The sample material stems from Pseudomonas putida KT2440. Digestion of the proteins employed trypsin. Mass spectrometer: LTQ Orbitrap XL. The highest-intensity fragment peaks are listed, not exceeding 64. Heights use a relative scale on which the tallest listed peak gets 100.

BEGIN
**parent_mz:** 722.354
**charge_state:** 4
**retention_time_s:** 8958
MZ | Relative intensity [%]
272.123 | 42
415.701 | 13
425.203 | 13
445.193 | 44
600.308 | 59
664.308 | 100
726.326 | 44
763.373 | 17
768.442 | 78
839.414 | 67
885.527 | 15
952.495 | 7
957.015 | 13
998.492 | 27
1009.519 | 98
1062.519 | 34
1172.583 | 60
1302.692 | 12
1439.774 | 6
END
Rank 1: MRHYEIIFLVHPDQSEQVGGM[+15.9949]VER
Probability correct: 90%
Modified residues: oxidation on M21; Calculated monoisotopic mass: 2885.3953 Da; Backbone bonds with an ion: 7 of 23; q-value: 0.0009; Protein: Small ribosomal subunit protein bS6 (rpsF, Q88DE8); Residues: 1-24; Organism: Pseudomonas putida; Observed mass: 2885.387 Da; Stretches of unproven order: M1-H3, Y4-I6, I7-V10, P12-E16, G19-R24
Fragment assignments:
- y6, 664.308
- y6-CH4SO, 600.308
- b17^2, 1062.519
- b16^2, 998.492
- y7, 763.373
- b3, 425.203
- b6^2, 415.701
- b10, 1302.692
- b11, 1439.774